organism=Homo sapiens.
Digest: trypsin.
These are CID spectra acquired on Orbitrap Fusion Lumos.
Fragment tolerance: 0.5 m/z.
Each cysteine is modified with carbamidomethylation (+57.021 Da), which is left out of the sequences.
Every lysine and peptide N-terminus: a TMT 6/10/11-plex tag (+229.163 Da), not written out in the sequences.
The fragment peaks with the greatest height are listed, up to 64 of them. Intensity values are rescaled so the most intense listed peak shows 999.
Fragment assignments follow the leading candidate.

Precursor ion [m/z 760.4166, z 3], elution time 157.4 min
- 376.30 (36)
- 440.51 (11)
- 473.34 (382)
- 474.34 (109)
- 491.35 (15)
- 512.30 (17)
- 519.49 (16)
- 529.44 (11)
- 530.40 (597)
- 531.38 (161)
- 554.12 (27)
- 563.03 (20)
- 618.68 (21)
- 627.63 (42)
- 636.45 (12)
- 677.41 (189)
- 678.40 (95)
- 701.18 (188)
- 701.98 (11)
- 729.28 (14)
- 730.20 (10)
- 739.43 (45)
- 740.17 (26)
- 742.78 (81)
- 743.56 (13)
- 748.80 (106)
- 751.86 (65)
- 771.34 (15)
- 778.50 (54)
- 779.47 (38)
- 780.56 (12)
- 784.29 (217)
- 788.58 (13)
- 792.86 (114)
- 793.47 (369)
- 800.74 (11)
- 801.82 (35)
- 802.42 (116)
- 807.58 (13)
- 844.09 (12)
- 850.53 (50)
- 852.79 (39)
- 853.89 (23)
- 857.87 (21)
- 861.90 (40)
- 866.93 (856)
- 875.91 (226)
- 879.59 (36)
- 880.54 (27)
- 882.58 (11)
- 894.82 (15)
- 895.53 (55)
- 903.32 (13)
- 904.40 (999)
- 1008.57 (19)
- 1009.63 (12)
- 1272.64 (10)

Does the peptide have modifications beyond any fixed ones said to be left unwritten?
Negative.

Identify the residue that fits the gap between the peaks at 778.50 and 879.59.
The interval measures 101.09 and matches threonine (T), residue mass 101.05.

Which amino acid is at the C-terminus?
K, that is, lysine.

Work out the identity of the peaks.
y1 +K 376.30; y2 +P 473.34; y3 +G 530.40; y4 +F 677.41; y5 +T 778.50; y6 +T 879.59; b10²⁺ 701.18; b12²⁺ +TT 801.82; b13²⁺ +F 875.91; b14²⁺ +G 904.40; b12-H2O²⁺ 792.86; b13-H2O²⁺ or b13-NH3²⁺ 866.93; y2 13C 474.34; y3 13C 531.38; y4 13C 678.40

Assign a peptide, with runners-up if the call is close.
VHILDTESFETTFGPK
Match probability: 99%